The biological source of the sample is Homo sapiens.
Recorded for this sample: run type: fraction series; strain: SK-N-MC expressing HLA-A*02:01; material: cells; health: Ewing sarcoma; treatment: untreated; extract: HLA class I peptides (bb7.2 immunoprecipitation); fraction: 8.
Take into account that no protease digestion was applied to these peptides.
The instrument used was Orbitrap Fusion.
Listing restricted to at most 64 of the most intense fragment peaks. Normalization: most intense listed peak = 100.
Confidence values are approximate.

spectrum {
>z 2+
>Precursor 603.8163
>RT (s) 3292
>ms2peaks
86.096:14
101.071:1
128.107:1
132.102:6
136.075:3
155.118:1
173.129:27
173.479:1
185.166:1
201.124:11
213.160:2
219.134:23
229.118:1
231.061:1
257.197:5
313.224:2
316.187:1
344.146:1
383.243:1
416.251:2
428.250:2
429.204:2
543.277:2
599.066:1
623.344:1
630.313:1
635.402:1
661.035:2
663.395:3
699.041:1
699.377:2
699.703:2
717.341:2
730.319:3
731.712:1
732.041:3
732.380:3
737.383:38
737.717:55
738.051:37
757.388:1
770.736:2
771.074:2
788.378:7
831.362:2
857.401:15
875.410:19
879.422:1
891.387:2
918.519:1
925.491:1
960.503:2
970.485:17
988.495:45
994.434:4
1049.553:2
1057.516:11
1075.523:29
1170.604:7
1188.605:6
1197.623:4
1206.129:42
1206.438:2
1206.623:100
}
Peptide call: KAIDDSSASISL
Reliability: confident
Mods: none
Chemical formula: C50H87N13O21
Intensity explained: 52%
Bond coverage: 9 of 11
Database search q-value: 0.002
Source protein: E3 ubiquitin-protein ligase RBBP6 (RBBP6, Q7Z6E9)
Residues: 100-111
Protein's organism: Homo sapiens
Neutral mass: 1205.618 Da
Residues whose order the peaks leave open: K1-I3
Assignments:
m/z 86.10: immonium L/I
m/z 132.10: y1
m/z 201.12: y2-H2O
m/z 219.13: y2
m/z 313.22: b3
m/z 344.15: int. IDD
m/z 428.25: b4
m/z 429.20: b9-H2O^2
m/z 543.28: b5
m/z 630.31: b6
m/z 717.34: b7
m/z 788.38: b8
m/z 857.40: b9-H2O
m/z 875.41: b9
m/z 960.50: a10
m/z 970.49: b10-H2O
m/z 988.50: b10
m/z 1057.52: b11-H2O
m/z 1075.52: b11
m/z 1206.62: prec